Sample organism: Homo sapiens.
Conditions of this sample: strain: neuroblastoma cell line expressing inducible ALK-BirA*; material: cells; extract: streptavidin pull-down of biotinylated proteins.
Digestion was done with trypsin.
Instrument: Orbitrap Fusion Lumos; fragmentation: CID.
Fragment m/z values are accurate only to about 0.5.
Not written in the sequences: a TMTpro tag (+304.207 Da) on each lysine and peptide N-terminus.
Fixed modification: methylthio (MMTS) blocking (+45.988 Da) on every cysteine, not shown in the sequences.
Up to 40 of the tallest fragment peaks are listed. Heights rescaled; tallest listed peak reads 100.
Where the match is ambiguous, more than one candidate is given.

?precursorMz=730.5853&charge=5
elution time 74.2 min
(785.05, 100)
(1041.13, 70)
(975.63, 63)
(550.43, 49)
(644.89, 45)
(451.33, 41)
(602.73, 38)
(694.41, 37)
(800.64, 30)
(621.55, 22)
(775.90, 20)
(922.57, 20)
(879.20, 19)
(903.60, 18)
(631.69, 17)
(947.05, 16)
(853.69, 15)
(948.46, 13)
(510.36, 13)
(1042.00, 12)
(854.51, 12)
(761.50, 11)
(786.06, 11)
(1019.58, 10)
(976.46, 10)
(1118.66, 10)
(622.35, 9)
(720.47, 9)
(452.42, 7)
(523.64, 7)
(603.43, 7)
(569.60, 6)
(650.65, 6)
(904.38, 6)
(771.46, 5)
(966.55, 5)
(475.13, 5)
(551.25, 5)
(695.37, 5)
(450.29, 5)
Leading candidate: GLGHGAFGEVYEGQVSGMPNDPSPLQVAVK (90%)
Monoisotopic mass: 3647.8903 Da
Error: -0.1 ppm
Intensity explained: 58%
Bond coverage: 10 of 29
Taxon: Homo sapiens
Peak assignments: {"y12++": 785.05, "b18++": 1041.13, "b17++": 975.63, "y2": 550.43, "y1": 451.33, "y3": 621.55, "y15++": 922.57, "y14++": 879.20, "b15++": 903.60, "b16++": 947.05, "b12++": 761.50, "y4": 720.47, "y1 iso1": 452.42, "y3-H2O": 603.43, "b17-H2O++": 966.55, "b2": 475.13, "y2 iso1": 551.25}